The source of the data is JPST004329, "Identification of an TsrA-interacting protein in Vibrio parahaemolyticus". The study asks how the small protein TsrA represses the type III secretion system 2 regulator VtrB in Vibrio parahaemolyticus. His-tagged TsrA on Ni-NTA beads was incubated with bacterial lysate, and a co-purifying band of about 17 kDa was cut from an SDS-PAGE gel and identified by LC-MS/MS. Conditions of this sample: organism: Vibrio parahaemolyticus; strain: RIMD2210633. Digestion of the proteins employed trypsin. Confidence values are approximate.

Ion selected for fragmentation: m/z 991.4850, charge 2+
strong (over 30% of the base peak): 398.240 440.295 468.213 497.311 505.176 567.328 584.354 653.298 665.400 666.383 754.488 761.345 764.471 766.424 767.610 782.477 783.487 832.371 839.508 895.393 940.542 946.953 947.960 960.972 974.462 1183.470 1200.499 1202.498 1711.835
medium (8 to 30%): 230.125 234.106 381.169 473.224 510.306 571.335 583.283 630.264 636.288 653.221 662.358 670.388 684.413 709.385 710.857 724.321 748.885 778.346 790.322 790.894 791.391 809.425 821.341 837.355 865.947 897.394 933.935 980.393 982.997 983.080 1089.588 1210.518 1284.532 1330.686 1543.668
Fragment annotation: 468.21 y4, 653.30 y6, 724.32 y7, 895.39 y9, 1200.50 y12, 440.30 b4, 497.31 b5, 782.48 b8, 839.51 b9, 940.54 b10, 821.34 y8-NH3, 1183.47 y12-NH3, 665.40 b7-H2O, 666.38 b7-NH3, 764.47 b8-H2O, 1711.84 b18-H2O, 754.49 a8
Shortlist:
- IINVGSVVGTM(ox)GNAGQTNYA, strong
Chemical formula: C83H136N24O30S; Theoretical neutral mass: 1980.9575 Da; Bond coverage: 9 of 19; Precursor neutral mass: 1980.955 Da; Specificity: one end was not made by the enzyme